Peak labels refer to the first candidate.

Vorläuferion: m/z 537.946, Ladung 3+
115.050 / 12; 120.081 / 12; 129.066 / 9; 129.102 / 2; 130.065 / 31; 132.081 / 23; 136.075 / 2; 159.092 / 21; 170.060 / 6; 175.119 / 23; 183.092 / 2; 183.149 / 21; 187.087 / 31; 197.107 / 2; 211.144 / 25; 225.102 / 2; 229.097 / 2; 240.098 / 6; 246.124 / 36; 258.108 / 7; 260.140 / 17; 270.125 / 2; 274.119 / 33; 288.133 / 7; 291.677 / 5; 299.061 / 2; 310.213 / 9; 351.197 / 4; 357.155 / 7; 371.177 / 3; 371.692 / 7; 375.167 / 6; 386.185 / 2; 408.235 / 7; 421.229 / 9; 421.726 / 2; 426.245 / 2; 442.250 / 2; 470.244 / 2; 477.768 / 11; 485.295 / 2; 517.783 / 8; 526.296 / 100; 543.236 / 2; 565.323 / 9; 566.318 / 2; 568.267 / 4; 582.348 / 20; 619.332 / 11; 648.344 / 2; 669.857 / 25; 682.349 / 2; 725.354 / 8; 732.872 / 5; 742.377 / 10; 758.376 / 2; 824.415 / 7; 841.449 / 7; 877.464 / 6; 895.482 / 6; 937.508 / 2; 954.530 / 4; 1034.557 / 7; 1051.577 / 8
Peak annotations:
mz,ion
175.119,y1
485.295,y4
582.348,y5
291.677,y5²⁺
742.377,y6
371.692,y6²⁺
841.449,y7
421.229,y7²⁺
954.530,y8
477.768,y8²⁺
1051.577,y9
526.296,y9²⁺
619.332,y10²⁺
669.857,y11²⁺
274.119,b2
375.167,b3
565.323,y5-NH3
725.354,y6-NH3
824.415,y7-NH3
937.508,y8-NH3
1034.557,y9-NH3
517.783,y9-NH3²⁺
357.155,b3-H2O
543.236,b4-H2O
246.124,a2
183.149,internal PL-CO
211.144,internal PL
260.140,internal WT-CO
270.125,internal WT-H2O
288.133,internal WT
310.213,internal PLV
408.235,internal PPGR
470.244,internal PLVC(cam)
159.092,immonium W
Peptide candidates: {"SWTWPLVC(cam)PPGRR": "confident, 99%"}
Mods: carbamidomethylation on C8 | Backbone bonds with an ion: 9 of 12 | Order not shown by the fragments: S1-W2, P10-R12

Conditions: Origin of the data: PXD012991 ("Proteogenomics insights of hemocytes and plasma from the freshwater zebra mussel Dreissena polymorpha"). Sample: Dreissena polymorpha. Protease for the digest: trypsin. Source instrument: Q Exactive.